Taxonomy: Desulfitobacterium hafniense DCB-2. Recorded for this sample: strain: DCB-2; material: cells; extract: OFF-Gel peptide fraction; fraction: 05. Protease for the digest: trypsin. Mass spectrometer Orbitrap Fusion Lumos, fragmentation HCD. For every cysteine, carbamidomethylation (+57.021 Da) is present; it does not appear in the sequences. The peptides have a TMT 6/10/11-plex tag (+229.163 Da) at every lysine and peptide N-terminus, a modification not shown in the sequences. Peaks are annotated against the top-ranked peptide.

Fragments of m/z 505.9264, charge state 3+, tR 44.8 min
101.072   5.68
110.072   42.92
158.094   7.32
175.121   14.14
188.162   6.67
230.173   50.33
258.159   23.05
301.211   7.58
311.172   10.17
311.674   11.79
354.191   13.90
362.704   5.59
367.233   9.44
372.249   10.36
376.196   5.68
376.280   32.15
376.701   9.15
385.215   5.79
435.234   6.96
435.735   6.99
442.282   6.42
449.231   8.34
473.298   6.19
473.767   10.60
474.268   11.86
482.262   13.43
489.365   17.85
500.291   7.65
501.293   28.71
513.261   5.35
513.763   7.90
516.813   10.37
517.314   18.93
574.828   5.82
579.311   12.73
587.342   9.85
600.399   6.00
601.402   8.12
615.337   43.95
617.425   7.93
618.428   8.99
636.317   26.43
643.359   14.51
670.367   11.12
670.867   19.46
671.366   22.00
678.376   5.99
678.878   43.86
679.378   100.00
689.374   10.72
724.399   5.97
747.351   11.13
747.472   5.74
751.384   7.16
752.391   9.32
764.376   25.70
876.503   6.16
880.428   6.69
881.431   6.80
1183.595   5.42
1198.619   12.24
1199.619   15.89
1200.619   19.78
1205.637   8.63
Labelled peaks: 175.12: y1, 636.32: y5, 764.38: y6, 301.21: b1, 372.25: b2, 501.29: b3, 615.34: b4, 752.39: b5, 376.70: b5^2, 158.09: y1-17, 747.35: y6-17, 473.30: a3, 587.34: a4, 724.40: a5, 101.07: Imm-Q, 110.07: Imm-H, 230.17: cleaved tag
Sequence: AAENHQEFNAR - confident, 99%
Modifications: only the fixed ones; Monoisotopic mass: 1514.7429 Da; Error: +9.5 ppm; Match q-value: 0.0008; Measured neutral mass: 1514.757 Da; Cleavage: one end was not made by the enzyme; Residues whose order the peaks leave open: E7-A10